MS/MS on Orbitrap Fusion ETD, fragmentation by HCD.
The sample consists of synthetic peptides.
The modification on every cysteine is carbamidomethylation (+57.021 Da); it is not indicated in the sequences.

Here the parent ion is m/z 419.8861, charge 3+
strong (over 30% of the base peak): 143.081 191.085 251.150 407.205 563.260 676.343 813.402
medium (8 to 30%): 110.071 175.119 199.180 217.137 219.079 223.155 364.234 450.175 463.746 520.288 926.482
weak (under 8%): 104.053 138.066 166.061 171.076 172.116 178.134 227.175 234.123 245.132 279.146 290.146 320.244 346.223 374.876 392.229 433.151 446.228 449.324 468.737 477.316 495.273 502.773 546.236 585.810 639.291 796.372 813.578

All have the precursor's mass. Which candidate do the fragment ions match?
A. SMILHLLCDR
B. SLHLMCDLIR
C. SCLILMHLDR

Selected: A, SMILHLLCDR. Count of matched b and y ions: 12 for A, 3 for B and 3 for C.

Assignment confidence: secure
Ion assignments: y6^2 (407.205), y5 (676.343), y4 (563.260), a2 (191.085), y6 (813.402), internal-LH (251.150), internal-ILH (364.234), immonium H (110.071), y7^2 (463.746), y3 (450.175), y8^2 (520.288), y1 (175.119), internal-LH-28 (223.155), internal-IL-28 (199.180), b2 (219.079), internal-MI-28 (217.137), y7 (926.482), y9^2 (585.810), internal-MI (245.132), internal-ILHL (477.316), internal-IL (227.175), immonium M (104.053), y3-17 (433.151), internal-MILH (495.273), y2 (290.146), y6-17 (796.372), y4-17 (546.236)